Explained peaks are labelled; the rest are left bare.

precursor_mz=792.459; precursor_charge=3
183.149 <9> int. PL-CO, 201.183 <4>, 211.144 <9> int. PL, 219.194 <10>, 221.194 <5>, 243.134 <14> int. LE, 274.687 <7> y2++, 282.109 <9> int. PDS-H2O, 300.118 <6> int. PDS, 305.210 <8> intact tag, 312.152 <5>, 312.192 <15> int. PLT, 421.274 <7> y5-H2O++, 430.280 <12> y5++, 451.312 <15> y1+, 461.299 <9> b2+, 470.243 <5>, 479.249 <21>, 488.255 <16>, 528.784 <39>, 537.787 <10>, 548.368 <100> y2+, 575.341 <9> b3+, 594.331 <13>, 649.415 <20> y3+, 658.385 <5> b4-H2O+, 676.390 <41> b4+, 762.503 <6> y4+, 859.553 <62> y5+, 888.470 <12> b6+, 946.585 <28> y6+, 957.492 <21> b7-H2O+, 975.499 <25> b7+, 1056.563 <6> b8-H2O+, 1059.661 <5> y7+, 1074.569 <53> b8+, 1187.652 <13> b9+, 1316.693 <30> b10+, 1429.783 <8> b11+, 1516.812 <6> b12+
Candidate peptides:
1. [iTRAQ8plex]-GVNTPDSVLEISPLTPK[iTRAQ8plex]: 99%
Modifications: an iTRAQ 8-plex tag on the N-terminus and an iTRAQ 8-plex tag on K17; Formula: C92[13C]14H179N25[15N]2O33; Matched intensity: 82%; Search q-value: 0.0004

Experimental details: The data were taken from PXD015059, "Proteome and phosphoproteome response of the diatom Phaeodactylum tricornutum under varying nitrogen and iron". This one is from Phaeodactylum tricornutum. Recorded for this sample: material: cells. Proteins were digested with trypsin. The experiment used LTQ Orbitrap Velos as its mass spectrometer.